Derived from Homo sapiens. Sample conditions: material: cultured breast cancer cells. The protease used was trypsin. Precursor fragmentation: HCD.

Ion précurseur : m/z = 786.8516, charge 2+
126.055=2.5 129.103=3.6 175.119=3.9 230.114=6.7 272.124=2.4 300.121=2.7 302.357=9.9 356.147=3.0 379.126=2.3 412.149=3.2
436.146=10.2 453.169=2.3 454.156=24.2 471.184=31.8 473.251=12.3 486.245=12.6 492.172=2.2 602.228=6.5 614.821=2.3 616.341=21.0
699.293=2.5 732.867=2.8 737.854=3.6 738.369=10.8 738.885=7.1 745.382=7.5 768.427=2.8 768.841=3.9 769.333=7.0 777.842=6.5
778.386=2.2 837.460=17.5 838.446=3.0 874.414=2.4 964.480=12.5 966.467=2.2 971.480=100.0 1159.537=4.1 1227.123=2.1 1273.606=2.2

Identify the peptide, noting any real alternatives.
* [Acetyl]-QENGMPEEPATTAR (99%)

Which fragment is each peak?
175.119 (y1) | 272.124 (a2) | 300.121 (b2) | 356.147 (int. PEE) | 453.169 (b4-H2O) | 454.156 (b4-NH3) | 471.184 (b4) | 486.245 (y9^2) | 602.228 (b5) | 616.341 (y6) | 745.382 (y7) | 777.842 (prec-H2O^2) | 874.414 (y8) | 971.480 (y9) | 1159.537 (y11) | 1273.606 (y12)

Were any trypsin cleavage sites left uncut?
Zero.

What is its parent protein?
Serine/threonine-protein kinase PAK 4 (PAK4, O96013), residues 113 to 126.